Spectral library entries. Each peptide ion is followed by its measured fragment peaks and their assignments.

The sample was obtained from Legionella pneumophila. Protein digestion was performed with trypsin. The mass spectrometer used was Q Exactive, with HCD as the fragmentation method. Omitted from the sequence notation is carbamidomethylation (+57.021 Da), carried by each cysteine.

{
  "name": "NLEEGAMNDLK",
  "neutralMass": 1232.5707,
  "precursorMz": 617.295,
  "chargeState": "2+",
  "mz": [101.072,102.056,104.053,129.103,130.087,141.103,147.113,155.118,166.054,183.113,200.140,201.124,211.108,214.119,215.139,228.135,229.119,241.082,243.134,244.093,259.093,260.197,269.161,279.138,295.140,298.140,302.359,302.370,323.125,329.182,339.203,340.151,345.160,357.177,361.118,369.141,375.224,389.186,390.169,452.288,489.267,504.249,553.336,600.209,620.308,659.385,660.389,691.346,729.252,747.263,748.367,779.407,788.428,789.431,859.399,877.410,878.473,887.496,888.501,970.431,988.442,1006.453,1129.521,1133.582],
  "intensity": [5,7,3,4,3,3,6,9,2,17,100,7,9,5,5,39,3,3,4,5,3,12,4,3,2,4,4,3,2,2,6,5,3,20,5,5,5,2,2,4,10,9,4,3,12,3,3,7,2,3,30,6,5,7,9,29,2,3,5,2,12,38,5,3],
  "assignment": ["","E immonium","M immonium","y(1)-H2O+","y(1)-NH3+","","y(1)+","","","","a(2)+","int(DL-CO)","b(2)-NH3+","","int(LE-CO)","b(2)+","int(DL)","int(EE-H2O)","int(LE)","","int(EE)","y(2)+","","","","","","","","a(3)+","","b(3)-NH3+","","b(3)+","int(MND)","","y(3)+","","","","y(4)+","","","","y(5)+","","","y(6)+","","","y(7)+","","","","y(8)-H2O+","y(8)+","","","","","y(9)-H2O+","y(9)+","",""]
}
Confidence: 99%

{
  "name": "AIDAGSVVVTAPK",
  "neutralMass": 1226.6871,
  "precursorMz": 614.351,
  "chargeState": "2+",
  "mz": [110.072,120.081,129.102,136.076,147.113,157.133,159.076,165.055,171.076,171.113,182.081,185.128,186.087,187.071,187.144,189.087,215.139,217.082,226.155,229.118,233.132,237.123,244.093,244.165,258.108,265.118,283.129,287.135,288.119,297.119,300.155,302.360,302.370,313.114,315.129,315.202,328.150,343.197,358.171,371.192,385.172,412.182,416.250,428.181,430.193,456.173,497.271,515.318,529.261,568.308,596.341,683.336,711.372,713.456,742.300,760.311,782.403,800.487,813.338,831.348,857.509,928.546,1025.563,1043.573],
  "intensity": [3,3,11,13,3,100,6,9,2,2,28,33,2,7,2,8,4,11,3,5,3,4,4,17,3,5,28,2,3,2,30,6,3,3,5,9,3,4,3,4,2,4,13,4,3,3,4,10,5,3,5,3,2,8,2,4,5,9,2,3,30,14,4,45],
  "assignment": ["","","y(1)-H2O+","","y(1)+","a(2)+","int(DA-CO)","","","","","b(2)+","","int(DA)","","","","","y(2)-H2O+","int(ID)","","","int(DAG)","y(2)+","","","","","","","b(3)+","","","","","y(3)+","","a(4)+","","b(4)+","","","y(4)+","","","","","y(5)+","","","","","","y(7)+","","","","y(8)+","","","y(9)+","y(10)+","y(11)-H2O+","y(11)+"]
}
Confidence: 99%

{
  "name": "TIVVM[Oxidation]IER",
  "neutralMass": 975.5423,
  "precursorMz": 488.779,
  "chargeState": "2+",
  "mz": [101.071,110.072,120.081,129.102,132.102,136.076,142.123,143.118,147.113,166.086,169.134,171.149,175.119,185.165,187.144,191.118,197.128,199.144,213.124,213.160,215.139,240.134,251.150,258.145,276.155,279.134,302.363,304.161,314.207,324.155,332.178,346.179,375.213,417.245,500.282,564.281,599.351,663.349,670.367,698.365,698.419,717.405,718.405,758.382,762.418],
  "intensity": [6,1,5,2,1,2,2,3,2,2,2,7,6,6,100,2,3,3,4,3,31,2,1,1,1,17,4,2,4,1,1,2,4,5,6,15,14,18,9,14,46,1,3,2,40],
  "assignment": ["","","","","","","","","","","","int(VV-CO)","y(1)+","int(IV-CO)","a(2)+","","b(2)-H2O+","int(VV)","","int(IV)","b(2)+","","","","","","","y(2)+","b(3)+","","y(5)++","int(VVM[Oxidation])","","y(3)+","y(4)-CH4SO+","y(4)+","y(5)-CH4SO+","y(5)+","","","y(6)-CH4SO+","","","","y(6)+"]
}
Confidence: 99%